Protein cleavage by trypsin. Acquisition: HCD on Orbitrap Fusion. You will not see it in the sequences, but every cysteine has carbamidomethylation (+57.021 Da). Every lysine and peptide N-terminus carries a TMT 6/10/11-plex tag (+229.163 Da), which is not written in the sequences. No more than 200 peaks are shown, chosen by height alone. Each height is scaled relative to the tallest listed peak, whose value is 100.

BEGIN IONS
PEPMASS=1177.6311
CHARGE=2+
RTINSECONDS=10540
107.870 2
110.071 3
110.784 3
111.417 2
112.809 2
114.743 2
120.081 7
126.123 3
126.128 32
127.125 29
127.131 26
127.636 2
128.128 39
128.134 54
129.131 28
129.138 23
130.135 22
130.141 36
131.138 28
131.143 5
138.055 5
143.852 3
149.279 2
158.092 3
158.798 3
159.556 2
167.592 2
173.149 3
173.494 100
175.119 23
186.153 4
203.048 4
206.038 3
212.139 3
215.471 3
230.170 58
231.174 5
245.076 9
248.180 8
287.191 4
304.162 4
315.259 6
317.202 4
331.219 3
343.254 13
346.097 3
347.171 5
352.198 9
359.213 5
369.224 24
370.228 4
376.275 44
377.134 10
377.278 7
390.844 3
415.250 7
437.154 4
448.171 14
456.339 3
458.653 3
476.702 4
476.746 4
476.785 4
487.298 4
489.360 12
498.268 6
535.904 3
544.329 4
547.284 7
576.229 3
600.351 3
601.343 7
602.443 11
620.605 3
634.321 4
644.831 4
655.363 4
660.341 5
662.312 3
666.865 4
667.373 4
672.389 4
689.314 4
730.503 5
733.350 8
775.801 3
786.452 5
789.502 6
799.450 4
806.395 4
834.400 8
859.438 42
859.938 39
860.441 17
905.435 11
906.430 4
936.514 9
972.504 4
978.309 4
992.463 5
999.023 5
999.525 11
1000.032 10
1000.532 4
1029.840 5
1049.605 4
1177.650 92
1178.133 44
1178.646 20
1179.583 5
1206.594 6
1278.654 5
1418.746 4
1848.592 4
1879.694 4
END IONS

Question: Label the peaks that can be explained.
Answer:
175.119: y1 +R
369.224: y3 +PP
498.268: y4 +E
936.514: y8
1049.605: y9 +L
287.191: b1 +G
415.250: b2 +Q
662.312: b4 +CS
733.350: b5 +A
834.400: b6 +T
905.435: b7 +A
992.463: b8 +S
1206.594: b10 +LT
1418.746: b12 +VL
158.092: y1-17
352.198: y3-17
547.284: a3
634.321: a4
230.170: tag ion
126.123: tag reporter
126.128: tag reporter
127.125: tag reporter
127.131: tag reporter
128.128: tag reporter
128.134: tag reporter
129.131: tag reporter
129.138: tag reporter
130.135: tag reporter
130.141: tag reporter
131.138: tag reporter
131.143: tag reporter
231.174: tag ion 13C
370.228: y3 13C

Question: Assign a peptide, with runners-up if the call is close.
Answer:
* GQCSATASLTVLPLVEEPPR (99%)

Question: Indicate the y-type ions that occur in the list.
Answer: y1, y3, y4, y8 and y9.